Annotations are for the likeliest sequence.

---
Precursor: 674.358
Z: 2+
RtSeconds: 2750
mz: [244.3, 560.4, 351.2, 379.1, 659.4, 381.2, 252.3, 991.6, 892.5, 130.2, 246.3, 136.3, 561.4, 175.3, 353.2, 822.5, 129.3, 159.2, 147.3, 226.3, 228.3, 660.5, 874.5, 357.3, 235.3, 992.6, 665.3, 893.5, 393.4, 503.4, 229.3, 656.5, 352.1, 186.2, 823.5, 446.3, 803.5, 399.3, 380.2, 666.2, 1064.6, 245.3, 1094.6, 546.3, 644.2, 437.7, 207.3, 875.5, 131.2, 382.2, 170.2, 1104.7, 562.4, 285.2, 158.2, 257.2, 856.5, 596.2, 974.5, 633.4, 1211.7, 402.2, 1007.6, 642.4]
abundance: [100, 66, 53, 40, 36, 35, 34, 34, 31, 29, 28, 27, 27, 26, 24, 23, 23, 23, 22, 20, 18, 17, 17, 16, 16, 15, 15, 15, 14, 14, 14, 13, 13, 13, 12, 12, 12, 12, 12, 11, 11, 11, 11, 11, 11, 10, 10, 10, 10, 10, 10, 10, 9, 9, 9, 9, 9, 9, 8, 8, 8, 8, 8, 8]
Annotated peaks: 147.3 -> y1 +K; 244.3 -> y2 +P; 357.3 -> y3 +I; 252.3 -> b2 +HN; 399.3 -> b3 +F; 546.3 -> b4 +F; 633.4 -> b5 +S; 892.5 -> b8 +STA; 991.6 -> b9 +V; 1104.7 -> b10 +I; 129.3 -> y1-H2O; 130.2 -> y1-NH3; 226.3 -> y2-H2O; 235.3 -> b2-NH3; 381.2 -> b3-H2O; 803.5 -> b7-H2O; 874.5 -> b8-H2O; 974.5 -> b9-NH3; 893.5 -> b8 isotope; 992.6 -> b9 isotope
Interpretation: HNFFSSTAVIPK
Probability: 99%
Mods: none | Chemical formula: C63H94N16O17 | Theoretical neutral mass: 1346.6983 Da | Cleavages seen: 8 of 11 | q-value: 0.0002 | Taxon: Trypanosoma brucei | Measured neutral mass: 1346.701 Da | Stretches of unproven order: H1-N2, S6-A8

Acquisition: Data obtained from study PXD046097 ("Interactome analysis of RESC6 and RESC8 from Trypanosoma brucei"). The analysed material came from Trypanosoma brucei. The study asks how the organizer protein RESC14 shapes protein interactions within the RNA editing substrate binding complex in Trypanosoma brucei mitochondria. RESC6 and RESC8 were TurboID-tagged in a RESC14 RNAi background, biotinylated mitochondrial proteins were pulled down with streptavidin, and the parental 29-13 cells served as the negative control. Recorded for this sample: strain: procyclic form 29-13; material: mitochondrial extract; extract: streptavidin pulldown of biotinylated proteins; genotype: RESC8-TurboID, RESC14 RNAi. Digestion enzyme: trypsin. Spectra from Orbitrap Fusion Lumos, fragmentation method HCD. Low-resolution MS/MS; allow 0.5 m/z on fragment masses.